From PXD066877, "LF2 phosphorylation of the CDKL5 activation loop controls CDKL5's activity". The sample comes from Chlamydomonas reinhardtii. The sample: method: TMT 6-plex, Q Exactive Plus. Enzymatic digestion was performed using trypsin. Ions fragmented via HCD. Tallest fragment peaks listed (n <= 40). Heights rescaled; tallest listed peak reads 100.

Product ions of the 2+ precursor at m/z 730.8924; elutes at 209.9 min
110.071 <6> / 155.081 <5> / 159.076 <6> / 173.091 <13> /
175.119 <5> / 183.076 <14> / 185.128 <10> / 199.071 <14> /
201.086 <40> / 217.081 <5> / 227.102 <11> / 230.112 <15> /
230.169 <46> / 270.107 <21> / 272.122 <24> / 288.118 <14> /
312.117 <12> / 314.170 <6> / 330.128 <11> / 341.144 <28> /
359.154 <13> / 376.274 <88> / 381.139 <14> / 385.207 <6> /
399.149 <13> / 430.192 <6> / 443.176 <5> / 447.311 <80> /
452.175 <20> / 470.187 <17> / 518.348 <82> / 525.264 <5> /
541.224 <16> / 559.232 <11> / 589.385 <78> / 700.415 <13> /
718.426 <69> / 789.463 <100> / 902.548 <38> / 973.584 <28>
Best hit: EAESAALAEAAAK[TMT6plex] - high, 99%
PTMs: a TMT 6/10/11-plex tag on K13 | Formula: C59[13C]4H106N15[15N]O23 | Precursor mass error: -1.3 ppm | Intensity explained: 89% | Cleavages seen: 10 of 12 | Neutral mass: 1459.770 Da
Ions assigned:
110.071 <6> unknown / 155.081 <5> unknown / 159.076 <6> int(SA) / 173.091 <13> a2 /
175.119 <5> unknown / 183.076 <14> b2-H2O / 185.128 <10> int(AL) / 199.071 <14> int(ES-H2O) /
201.086 <40> b2 / 217.081 <5> int(ES) / 227.102 <11> unknown / 230.112 <15> int(SAA) /
230.169 <46> whole tag / 270.107 <21> int(AES-H2O) / 272.122 <24> int(AEA) / 288.118 <14> int(AES) /
312.117 <12> b3-H2O / 314.170 <6> int(LAE) / 330.128 <11> b3 / 341.144 <28> unknown /
359.154 <13> int(AESA) / 376.274 <88> y1 / 381.139 <14> unknown / 385.207 <6> int(ALAE) /
399.149 <13> b4-H2O / 430.192 <6> unknown / 443.176 <5> unknown / 447.311 <80> y2 /
452.175 <20> unknown / 470.187 <17> b5-H2O / 518.348 <82> y3 / 525.264 <5> unknown /
541.224 <16> b6-H2O / 559.232 <11> b6 / 589.385 <78> y4 / 700.415 <13> y5-H2O /
718.426 <69> y5 / 789.463 <100> y6 / 902.548 <38> y7 / 973.584 <28> y8